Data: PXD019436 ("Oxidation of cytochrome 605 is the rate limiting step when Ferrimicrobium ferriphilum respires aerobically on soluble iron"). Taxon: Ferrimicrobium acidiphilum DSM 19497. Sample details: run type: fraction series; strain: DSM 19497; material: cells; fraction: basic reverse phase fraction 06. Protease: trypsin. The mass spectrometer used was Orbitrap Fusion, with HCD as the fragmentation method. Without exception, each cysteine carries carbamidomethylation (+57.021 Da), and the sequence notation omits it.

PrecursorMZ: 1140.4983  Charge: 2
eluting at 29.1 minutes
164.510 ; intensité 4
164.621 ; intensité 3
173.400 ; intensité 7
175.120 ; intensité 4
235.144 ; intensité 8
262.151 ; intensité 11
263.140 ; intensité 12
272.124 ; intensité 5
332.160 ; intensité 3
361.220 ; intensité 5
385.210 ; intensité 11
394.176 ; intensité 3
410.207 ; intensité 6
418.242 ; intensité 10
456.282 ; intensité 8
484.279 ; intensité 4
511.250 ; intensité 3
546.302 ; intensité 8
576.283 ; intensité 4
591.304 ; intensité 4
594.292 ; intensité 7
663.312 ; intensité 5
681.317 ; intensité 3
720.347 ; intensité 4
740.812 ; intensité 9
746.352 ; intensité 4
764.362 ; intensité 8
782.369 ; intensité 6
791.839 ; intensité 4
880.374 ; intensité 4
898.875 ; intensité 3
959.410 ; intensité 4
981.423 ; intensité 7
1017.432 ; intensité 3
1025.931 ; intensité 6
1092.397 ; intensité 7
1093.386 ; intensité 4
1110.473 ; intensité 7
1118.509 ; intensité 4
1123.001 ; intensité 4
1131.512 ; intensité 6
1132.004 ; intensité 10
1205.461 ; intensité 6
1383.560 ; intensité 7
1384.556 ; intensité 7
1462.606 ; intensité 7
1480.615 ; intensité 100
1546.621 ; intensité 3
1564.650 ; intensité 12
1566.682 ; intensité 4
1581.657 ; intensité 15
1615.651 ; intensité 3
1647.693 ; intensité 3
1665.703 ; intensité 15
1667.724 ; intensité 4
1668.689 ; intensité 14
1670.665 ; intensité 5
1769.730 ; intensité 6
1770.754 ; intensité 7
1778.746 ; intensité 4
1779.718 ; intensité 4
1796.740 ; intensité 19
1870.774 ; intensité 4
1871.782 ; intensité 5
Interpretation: VYFTTSTPGSEETCESDIEK 0.99
Molecular formula: C96H146N22O40S
Calculated monoisotopic mass: 2278.9787 Da
Precursor error: +1.5 ppm
Matched intensity: 55%
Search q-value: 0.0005
Protein match: WD40-like Beta Propeller Repeat protein (FEAC_03170, A0A0D8FXK3)
Location: 91-110
Species: Ferrimicrobium acidiphilum
Cleavage: one end was not made by the enzyme
Peaks accounted for: 235.144 a(2), 263.140 b(2), 410.207 b(3), 511.250 b(4), 591.304 y(5), 594.292 b(5)-H2O, 681.317 b(6)-H2O, 720.347 y(6), 740.812 y(13)²⁺, 782.369 b(7)-H2O, 880.374 y(7), 981.423 y(8), 1110.473 y(9), 1131.512 prec-H2O²⁺, 1132.004 prec-NH3²⁺, 1383.560 y(12), 1384.556 y(12) isotope, 1462.606 y(13)-H2O, 1480.615 y(13), 1564.650 y(14)-NH3, 1581.657 y(14), 1668.689 y(15), 1769.730 y(16), 1870.774 y(17), 1871.782 y(17) isotope